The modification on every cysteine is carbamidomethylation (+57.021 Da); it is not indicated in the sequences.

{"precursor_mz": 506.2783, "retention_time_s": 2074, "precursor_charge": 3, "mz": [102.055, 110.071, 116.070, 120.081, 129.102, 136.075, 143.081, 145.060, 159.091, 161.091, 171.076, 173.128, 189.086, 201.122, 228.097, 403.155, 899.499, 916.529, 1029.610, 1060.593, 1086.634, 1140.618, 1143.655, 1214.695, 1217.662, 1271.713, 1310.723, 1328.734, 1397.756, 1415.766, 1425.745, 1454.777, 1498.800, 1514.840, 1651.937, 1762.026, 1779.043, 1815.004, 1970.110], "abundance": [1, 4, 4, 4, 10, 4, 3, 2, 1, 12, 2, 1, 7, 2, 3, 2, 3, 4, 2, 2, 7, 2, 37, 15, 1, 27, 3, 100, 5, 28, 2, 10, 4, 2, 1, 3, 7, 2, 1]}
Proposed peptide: TSGGAGGLGSLRASRLG [99%]
Precursor error: +0.9 ppm | Intensity explained: 79% | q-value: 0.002 | Protein: Desmin (DES, P17661) | Residues: 59-75 | Order taken from the database: G9-G17
Peak labels: 145.060 -> int. SG; 161.091 -> a2; 171.076 -> b2-H2O; 173.128 -> int. SL-CO; 189.086 -> b2; 201.122 -> int. SL; 228.097 -> b3-H2O; 899.499 -> y9-NH3; 916.529 -> y9; 1029.610 -> y10; 1086.634 -> y11; 1143.655 -> y12; 1214.695 -> y13; 1271.713 -> y14; 1310.723 -> y15-H2O; 1328.734 -> y15; 1397.756 -> y16-H2O; 1415.766 -> y16

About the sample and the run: The sample comes from Homo sapiens. Sample details: material: jejunum biopsy tissue; extract: peptides, guanidine HCl homogenate, acetonitrile precipitation, HLB solid phase extraction, reduced and alkylated. Note that the peptides were measured with no protease digestion. The measurements were made on Q Exactive.